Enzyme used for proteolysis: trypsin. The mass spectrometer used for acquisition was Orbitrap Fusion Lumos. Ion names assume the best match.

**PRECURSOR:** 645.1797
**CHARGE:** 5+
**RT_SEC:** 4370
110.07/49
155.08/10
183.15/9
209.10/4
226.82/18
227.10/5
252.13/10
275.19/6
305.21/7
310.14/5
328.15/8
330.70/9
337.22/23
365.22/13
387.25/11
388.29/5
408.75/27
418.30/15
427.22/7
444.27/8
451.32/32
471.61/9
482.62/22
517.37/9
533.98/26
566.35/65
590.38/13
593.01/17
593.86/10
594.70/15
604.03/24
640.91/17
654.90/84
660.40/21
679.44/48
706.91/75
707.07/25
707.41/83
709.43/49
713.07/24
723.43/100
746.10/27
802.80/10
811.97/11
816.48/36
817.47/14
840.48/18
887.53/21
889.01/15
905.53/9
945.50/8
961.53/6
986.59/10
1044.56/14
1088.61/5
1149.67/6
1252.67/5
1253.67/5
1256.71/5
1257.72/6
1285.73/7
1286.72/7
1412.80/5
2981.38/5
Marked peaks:
110.07 → Imm-H
155.08 → internal-PG
209.10 → internal-AH
227.10 → internal-PE
252.13 → internal-PGP
305.21 → intact tag
310.14 → internal-PET-H2O
328.15 → internal-PET
365.22 → internal-PGPL
408.75 → y4 2+
418.30 → b1
427.22 → internal-PETV
444.27 → y5 2+
451.32 → y1
471.61 → y10 3+
482.62 → b7 3+
533.98 → b9 3+
566.35 → y2
590.38 → b5 2+
593.01 → y14 3+
593.86 → y8 2+
604.03 → b11 3+
654.90 → b6 2+
679.44 → y3
706.91 → y10 2+
707.41 → y10 2+ isotope
713.07 → b14 3+
723.43 → b7 2+
746.10 → b15 3+
802.80 → b17 3+
811.97 → y12 2+
840.48 → y13 2+
887.53 → y5
889.01 → y14 2+
905.53 → b11 2+
986.59 → y6
1412.80 → y10
Peptide: [TMTpro]-LIDK[TMTpro]TEHPGPLPETVVAHLDK[TMTpro] (0.99)
Chemical formula: C128[13C]21H244N30[15N]6O41
Explained intensity: 73%
Precursor neutral mass: 3220.862 Da
Order not shown by the fragments: I2-T5, P10-L11, P12-E13